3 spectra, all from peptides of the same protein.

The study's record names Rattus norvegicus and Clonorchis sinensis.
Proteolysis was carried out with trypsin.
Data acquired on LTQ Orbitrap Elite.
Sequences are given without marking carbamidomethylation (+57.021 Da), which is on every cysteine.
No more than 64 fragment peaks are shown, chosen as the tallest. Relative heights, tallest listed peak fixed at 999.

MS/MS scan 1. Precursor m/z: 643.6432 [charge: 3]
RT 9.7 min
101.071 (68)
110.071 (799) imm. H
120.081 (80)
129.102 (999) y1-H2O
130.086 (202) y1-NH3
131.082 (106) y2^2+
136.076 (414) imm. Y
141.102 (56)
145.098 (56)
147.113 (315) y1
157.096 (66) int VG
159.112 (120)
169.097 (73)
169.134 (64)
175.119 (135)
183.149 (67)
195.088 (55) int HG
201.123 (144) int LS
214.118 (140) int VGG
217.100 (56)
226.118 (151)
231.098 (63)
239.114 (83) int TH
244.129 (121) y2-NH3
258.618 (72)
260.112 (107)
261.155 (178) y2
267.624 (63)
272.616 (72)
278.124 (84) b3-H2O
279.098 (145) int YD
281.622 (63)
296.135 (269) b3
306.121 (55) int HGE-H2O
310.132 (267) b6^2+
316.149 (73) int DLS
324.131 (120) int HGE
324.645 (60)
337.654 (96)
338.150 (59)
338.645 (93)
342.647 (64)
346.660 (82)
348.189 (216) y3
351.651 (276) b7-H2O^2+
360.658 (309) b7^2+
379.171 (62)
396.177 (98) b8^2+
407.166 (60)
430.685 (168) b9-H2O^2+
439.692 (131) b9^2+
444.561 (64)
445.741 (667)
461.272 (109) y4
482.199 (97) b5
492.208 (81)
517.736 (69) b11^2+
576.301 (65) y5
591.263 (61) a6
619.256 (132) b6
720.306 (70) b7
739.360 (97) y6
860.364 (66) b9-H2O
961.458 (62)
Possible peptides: {"GTHGEHTASVGGVYDLSNK": 0.99}

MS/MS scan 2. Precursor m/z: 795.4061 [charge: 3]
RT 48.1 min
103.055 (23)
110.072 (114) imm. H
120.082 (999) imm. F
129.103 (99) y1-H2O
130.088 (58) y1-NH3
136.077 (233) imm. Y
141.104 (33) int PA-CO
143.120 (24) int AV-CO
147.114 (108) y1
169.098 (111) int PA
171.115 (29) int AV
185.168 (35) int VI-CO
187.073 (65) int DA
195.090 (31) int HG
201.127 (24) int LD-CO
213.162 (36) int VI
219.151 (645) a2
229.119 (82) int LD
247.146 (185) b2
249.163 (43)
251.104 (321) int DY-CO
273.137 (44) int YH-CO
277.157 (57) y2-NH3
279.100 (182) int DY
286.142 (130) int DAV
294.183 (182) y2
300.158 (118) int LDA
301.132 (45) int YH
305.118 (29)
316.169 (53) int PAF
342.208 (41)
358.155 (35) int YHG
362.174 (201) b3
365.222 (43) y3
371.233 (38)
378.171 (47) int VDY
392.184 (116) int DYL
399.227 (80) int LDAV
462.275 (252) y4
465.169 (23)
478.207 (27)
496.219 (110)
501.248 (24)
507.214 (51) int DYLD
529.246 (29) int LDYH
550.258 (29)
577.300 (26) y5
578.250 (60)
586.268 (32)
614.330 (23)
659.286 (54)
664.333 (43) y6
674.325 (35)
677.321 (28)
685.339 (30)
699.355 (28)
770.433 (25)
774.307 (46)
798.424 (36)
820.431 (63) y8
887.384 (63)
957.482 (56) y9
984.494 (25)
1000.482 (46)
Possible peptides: {"FVDYLDAVILDYHGVSDPAFK": 0.99}

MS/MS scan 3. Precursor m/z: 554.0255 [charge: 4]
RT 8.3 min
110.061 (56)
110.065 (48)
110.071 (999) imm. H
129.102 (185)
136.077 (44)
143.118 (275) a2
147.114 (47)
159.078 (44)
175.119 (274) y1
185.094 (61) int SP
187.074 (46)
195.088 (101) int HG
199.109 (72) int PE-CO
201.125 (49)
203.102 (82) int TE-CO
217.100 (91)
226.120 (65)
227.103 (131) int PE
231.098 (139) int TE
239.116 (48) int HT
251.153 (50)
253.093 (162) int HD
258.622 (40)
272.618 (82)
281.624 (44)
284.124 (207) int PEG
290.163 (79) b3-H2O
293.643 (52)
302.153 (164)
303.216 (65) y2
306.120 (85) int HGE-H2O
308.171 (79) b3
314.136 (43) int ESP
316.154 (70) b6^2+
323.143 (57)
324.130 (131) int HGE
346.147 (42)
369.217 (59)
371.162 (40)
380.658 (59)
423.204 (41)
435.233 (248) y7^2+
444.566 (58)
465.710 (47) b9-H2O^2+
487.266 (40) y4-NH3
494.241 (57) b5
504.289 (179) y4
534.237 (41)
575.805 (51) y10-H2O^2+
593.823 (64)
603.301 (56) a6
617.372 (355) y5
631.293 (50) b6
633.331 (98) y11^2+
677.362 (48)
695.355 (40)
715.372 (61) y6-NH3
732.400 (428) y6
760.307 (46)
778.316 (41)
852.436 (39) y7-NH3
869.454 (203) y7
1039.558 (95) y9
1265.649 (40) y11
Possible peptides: {"GLHGEHTESPEGIHDISNKR": 0.99}

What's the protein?
Taurocyamine kinase (CSKR_108684, A0A8T1MXP5, Clonorchis sinensis).

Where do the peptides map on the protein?
GTHGEHTASVGGVYDLSNK (306-324), FVDYLDAVILDYHGVSDPAFK (436-456), GLHGEHTESPEGIHDISNKR (670-689).

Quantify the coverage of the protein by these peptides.
Residue count: 60 covered of 717 total (8%).